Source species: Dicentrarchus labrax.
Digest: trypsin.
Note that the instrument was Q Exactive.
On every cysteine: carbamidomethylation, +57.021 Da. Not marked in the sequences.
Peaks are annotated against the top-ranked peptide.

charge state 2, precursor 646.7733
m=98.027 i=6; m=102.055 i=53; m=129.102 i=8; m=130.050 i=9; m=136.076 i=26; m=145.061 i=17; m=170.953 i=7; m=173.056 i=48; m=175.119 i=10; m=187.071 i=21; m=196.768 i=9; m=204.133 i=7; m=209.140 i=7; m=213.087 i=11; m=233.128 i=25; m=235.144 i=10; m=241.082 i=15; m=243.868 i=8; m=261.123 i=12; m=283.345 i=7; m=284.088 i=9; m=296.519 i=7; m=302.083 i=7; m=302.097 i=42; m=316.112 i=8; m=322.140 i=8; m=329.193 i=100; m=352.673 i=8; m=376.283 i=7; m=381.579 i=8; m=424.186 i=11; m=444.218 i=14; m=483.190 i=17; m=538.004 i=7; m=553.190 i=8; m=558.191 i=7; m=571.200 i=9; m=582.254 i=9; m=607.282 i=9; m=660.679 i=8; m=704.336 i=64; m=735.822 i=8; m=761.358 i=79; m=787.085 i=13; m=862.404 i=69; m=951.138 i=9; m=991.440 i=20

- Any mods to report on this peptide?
  Negative.

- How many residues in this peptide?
  The peptide has 12 residues.

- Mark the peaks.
  Imm-E at 102.055 | Imm-Y at 136.076 | a2 at 145.061 | b2 at 173.056 | y1 at 175.119 | internal GE at 187.071 | internal PY-CO at 233.128 | internal PY at 261.123 | b3-H2O at 284.088 | b3 at 302.097 | internal GEE at 316.112 | y3 at 329.193 | y6++ at 352.673 | y4 at 444.218 | b6-H2O at 571.200 | y5 at 607.282 | y6 at 704.336 | y7 at 761.358 | y8 at 862.404 | y9 at 991.440

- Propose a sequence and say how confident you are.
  {"DGEETGPYDGPR": 0.99}

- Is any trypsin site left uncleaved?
  Zero missed sites.

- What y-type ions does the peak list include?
  y1, y3, y4, y5, y6, y7, y8 and y9.